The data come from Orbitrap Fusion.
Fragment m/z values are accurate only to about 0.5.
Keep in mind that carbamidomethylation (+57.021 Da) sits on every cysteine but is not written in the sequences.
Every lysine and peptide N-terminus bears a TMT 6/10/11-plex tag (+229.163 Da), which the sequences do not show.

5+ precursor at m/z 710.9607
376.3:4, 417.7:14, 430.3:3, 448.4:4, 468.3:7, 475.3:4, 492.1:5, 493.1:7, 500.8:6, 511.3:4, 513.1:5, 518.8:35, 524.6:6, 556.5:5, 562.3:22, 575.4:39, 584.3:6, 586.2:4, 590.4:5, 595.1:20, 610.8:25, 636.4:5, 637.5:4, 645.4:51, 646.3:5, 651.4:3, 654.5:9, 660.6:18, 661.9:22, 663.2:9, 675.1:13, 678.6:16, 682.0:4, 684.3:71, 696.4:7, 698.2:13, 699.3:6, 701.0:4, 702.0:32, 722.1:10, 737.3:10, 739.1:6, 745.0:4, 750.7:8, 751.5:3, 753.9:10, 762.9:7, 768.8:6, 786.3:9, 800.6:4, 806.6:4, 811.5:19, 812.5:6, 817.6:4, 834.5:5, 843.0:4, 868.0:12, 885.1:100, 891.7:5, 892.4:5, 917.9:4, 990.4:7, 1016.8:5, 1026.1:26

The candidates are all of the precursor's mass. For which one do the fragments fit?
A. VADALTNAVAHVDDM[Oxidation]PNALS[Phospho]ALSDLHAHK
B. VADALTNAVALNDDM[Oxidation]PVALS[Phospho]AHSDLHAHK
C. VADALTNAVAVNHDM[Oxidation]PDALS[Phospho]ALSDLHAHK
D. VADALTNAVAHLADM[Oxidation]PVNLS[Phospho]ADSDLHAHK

A, namely VADALTNAVAHVDDM[Oxidation]PNALS[Phospho]ALSDLHAHK.

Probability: 95%
Other contenders: VADALTNAVAHVDDM[Oxidation]PNALSALS[Phospho]DLHAHK (5%)
Identified fragments under the best match:
376.3 → y1
584.3 → y3
834.5 → y5
417.7 → y5(2+)
518.8 → y7(2+)
575.4 → y8(2+)
610.8 → y9(2+)
595.1 → y14(3+)
586.2 → b4
800.6 → b6
811.5 → b14(2+)
885.1 → b15(2+)
1026.1 → b18(2+)
645.4 → y10-H3PO4(2+)
702.0 → y11-H3PO4(2+)
753.9 → b13(2+) or y18(3+)